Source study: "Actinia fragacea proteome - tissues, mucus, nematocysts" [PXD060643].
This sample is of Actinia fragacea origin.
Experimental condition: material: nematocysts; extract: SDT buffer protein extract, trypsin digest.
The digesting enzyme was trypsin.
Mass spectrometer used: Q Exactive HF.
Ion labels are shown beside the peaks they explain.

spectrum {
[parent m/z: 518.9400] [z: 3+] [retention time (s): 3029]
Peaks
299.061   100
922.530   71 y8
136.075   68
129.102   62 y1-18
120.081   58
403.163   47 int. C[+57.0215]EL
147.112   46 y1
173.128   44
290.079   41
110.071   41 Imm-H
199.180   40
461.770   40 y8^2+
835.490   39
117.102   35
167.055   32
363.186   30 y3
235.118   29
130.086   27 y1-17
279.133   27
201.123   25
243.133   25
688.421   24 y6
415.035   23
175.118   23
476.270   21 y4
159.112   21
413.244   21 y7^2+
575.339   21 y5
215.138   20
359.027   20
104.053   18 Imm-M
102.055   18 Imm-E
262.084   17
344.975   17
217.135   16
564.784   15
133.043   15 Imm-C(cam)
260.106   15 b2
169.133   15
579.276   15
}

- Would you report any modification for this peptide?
  Yes. Modification entry: carbamidomethylation on C2.

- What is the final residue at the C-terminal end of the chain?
  K (lysine).

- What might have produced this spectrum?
  VC[+57.0215]ELMPHLVISEK (confident)